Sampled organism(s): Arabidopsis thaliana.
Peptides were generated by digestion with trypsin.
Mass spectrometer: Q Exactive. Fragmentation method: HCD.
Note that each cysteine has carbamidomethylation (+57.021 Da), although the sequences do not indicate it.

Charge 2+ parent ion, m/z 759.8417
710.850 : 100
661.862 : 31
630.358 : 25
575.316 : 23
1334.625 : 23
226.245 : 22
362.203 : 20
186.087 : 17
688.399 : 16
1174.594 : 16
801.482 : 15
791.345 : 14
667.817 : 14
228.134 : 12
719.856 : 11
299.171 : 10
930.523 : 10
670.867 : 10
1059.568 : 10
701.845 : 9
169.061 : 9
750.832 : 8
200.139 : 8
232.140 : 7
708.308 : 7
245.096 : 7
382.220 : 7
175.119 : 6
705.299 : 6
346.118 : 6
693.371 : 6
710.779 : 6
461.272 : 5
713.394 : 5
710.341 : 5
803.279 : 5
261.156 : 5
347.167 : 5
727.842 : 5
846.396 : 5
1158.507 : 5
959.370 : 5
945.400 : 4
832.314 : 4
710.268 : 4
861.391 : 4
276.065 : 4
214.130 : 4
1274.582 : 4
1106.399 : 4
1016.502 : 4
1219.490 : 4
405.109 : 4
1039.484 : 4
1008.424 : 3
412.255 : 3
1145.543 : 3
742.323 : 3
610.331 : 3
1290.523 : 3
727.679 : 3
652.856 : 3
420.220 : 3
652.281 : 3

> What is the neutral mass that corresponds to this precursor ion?
1517.669 Da, where the mass equals 2 times (m/z − 1.00728).

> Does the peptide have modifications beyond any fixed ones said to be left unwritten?
Yes, it bears phosphorylation on S3 and phosphorylation on T7.

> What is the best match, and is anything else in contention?
GRS[+79.9663]VLDT[+79.9663]PLSSAR (confident, 99%)

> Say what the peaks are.
y1+ 175.119; b2+ 214.130; b4-H3PO4+ 382.220; y4+ 420.220; b6-H3PO4+ 610.331; y6+ 630.358; b6+ 708.308; prec-H3PO4++ 710.850; y7-H3PO4+ 713.394; prec-H2O++ 750.832; b7-H3PO4+ 791.345; y9+ 1039.484
Probably co-isolated: GQCDEELINVTNK, 2+, precursor 760.36. Ions: b2+ 186.087; y2+ 261.156; b3+ 346.118; y3+ 362.203; y4+ 461.272; y5+ 575.316; y6+ 688.399; y7+ 801.482; b7+ 832.314; y8+ 930.523; b8+ 945.400; y9+ 1059.568; b10+ 1158.507; y10+ 1174.594; y11+ 1334.625